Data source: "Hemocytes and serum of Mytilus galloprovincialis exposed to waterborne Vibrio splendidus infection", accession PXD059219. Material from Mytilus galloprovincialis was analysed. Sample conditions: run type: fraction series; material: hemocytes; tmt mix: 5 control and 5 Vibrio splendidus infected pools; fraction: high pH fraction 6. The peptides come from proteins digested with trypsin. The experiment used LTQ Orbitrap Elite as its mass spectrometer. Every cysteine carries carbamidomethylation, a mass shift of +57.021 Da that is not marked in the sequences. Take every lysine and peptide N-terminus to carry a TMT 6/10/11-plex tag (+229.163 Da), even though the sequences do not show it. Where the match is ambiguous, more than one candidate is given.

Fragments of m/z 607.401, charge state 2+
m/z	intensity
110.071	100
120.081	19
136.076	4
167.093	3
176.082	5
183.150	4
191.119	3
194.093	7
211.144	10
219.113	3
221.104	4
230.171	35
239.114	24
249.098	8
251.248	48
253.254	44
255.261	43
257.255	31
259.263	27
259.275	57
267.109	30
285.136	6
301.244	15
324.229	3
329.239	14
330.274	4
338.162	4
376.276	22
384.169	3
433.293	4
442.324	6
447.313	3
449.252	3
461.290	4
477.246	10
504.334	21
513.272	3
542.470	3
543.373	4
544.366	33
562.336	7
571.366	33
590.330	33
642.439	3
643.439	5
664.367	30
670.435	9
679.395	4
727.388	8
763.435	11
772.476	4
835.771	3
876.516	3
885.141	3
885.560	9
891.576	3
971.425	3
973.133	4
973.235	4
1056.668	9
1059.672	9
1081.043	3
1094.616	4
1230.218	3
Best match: VIEVPAK
Assignment confidence: firm, 99%
Mods: only the fixed ones; Matched intensity: 22%; Cleavages seen: 6 of 6; Protein: Selenide, water dikinase (MGAL_10B046055, A0A8B6EP28); Residues: 312-318; Taxon: Mytilus galloprovincialis; Precursor neutral mass: 1212.787 Da; Order not shown by the fragments: none
Peaks accounted for: 230.171 cleaved tag | 301.244 a1 | 329.239 b1 | 376.276 y1 | 442.324 b2 | 447.313 y2 | 543.373 a3 | 544.366 y3 | 571.366 b3 | 642.439 a4 | 643.439 y4 | 670.435 b4 | 772.476 y5 | 885.560 y6